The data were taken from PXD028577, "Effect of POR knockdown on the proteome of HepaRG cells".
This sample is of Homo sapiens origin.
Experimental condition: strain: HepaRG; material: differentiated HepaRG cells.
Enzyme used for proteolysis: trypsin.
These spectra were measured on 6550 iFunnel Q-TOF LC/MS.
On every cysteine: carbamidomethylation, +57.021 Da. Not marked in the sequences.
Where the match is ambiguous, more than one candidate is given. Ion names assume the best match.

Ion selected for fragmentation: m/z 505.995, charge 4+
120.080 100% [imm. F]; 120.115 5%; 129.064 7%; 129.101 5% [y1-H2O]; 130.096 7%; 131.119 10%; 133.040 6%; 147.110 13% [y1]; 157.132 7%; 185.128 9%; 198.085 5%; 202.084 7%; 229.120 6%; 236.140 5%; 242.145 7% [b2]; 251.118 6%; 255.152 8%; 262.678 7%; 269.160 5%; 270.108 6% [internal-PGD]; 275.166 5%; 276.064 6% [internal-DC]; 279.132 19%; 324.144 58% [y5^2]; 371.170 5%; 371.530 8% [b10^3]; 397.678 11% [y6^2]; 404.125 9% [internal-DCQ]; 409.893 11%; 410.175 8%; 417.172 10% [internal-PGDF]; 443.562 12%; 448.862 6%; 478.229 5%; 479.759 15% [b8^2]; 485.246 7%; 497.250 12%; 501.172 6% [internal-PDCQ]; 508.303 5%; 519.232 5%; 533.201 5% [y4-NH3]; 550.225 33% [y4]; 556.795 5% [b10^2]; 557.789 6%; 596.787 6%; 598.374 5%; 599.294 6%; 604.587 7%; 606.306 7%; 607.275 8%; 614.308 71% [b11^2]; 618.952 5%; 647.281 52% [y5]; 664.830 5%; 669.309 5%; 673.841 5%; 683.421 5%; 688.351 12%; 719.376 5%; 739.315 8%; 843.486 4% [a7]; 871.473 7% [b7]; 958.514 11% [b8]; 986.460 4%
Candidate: IQLEHHISPGDFPDCQK
Est. probability: 99%
Next best: none
Modifications: only the fixed ones
Formula: C88H133N25O28S
Calculated monoisotopic mass: 2019.9473 Da
Bonds covered: 8 of 16
Organism: Homo sapiens
Measured neutral mass: 2019.951 Da